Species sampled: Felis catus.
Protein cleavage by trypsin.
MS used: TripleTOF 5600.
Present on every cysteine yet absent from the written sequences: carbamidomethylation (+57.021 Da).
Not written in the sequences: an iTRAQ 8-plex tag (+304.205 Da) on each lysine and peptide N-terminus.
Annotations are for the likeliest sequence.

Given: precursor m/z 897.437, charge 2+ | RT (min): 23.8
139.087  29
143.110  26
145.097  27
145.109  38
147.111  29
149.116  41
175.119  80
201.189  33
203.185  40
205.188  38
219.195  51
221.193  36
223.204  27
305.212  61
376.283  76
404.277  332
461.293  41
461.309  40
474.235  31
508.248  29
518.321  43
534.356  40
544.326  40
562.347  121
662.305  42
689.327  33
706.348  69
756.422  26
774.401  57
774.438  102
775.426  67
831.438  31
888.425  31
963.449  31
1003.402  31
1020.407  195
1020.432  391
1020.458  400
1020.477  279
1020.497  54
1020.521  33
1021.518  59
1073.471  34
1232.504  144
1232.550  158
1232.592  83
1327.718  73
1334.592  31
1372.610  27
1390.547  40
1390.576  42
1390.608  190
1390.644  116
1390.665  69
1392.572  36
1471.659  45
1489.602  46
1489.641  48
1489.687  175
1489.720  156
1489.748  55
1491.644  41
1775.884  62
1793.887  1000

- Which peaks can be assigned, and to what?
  {"175.119": "y1", "508.248": "y4", "706.348": "y6", "963.449": "y8", "1020.458": "y9", "1232.550": "y11", "1390.608": "y13", "404.277": "b1", "461.309": "b2", "562.347": "b3", "774.438": "b5", "831.438": "b6", "689.327": "y6-NH3", "1372.610": "y13-H2O", "756.422": "b5-H2O", "376.283": "a1", "534.356": "a3", "888.425": "parent-H2O++", "1793.887": "parent", "305.212": "cleaved tag"}

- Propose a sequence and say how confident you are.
  1) VGTPDGPCPTGFER (almost certain)

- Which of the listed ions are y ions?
  y1, y4, y6, y8, y9, y11 and y13.